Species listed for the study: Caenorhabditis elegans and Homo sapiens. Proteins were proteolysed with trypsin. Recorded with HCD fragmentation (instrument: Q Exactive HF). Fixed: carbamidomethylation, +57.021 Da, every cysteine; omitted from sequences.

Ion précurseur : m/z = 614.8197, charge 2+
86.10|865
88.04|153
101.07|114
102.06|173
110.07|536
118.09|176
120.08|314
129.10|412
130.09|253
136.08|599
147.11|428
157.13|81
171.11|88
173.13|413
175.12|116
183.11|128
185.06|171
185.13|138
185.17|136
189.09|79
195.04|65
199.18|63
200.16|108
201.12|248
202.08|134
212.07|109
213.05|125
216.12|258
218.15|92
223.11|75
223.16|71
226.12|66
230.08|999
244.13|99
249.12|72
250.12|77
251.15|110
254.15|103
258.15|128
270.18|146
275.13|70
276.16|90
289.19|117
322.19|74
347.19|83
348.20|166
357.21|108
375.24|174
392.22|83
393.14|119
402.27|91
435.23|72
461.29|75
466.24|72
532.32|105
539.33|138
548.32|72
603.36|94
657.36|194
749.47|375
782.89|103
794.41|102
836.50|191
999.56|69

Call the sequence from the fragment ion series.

The 2+ precursor at m/z 614.8197 corresponds to a neutral mass of 1227.625 Da.

y series, read from the C-terminus, beginning at water plus a proton (19.018):
y1 147.11: +128.09 = K
y2 218.15: +71.04 = A
y3 289.19: +71.04 = A
y4 402.27: +113.08 = L/I
y5 539.33: +137.06 = H
y7 749.47: +210.14 = a gap (could be L/I + P, in either order)
y8 836.50: +87.03 = S
y9 999.56: +163.06 = Y
Last y ion to whole peptide (MH+): 229.07 = a gap (could be D + N, in either order)

Reading from the N-terminal end, the b series starts at a proton (1.007):
b2 230.08: +229.07 = a gap (could be D + N, in either order)
b3 393.14: +163.06 = Y

Result: [229.07 Da]YS[210.14 Da]HLAAK, incomplete where a mass is shown. Each L may be isoleucine.

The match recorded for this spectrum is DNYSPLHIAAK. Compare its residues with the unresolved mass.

DN accounts for the 229.07 gap (calc. 229.070).
PL accounts for the 210.14 gap (calc. 210.137).
Whole peptide: calculated 1227.625 Da, measured 1227.625.

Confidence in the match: 99%
Annotation: b2 (230.08); imm(L/I) (86.10); imm(Y) (136.08); imm(H) (110.07); y1 (147.11); y1-18 (129.10); y7 (749.47); y1-17 (130.09); y2-17 (201.12); y8 (836.50); y7^2 (375.24); PLH internal (348.20); a1 (88.04); IA internal (185.13); y5 (539.33); a2 (202.08); b2-17 (213.05); b3 (393.14); y3 (289.19); LH internal (251.15); b2-18 (212.07); PLHIA internal (532.32); PLHIAA internal (603.36); y2 (218.15); y4 (402.27); IA-28 internal (157.13); PLHI internal (461.29); HIA internal (322.19); SPLH internal (435.23); LH-28 internal (223.16); y9 (999.56)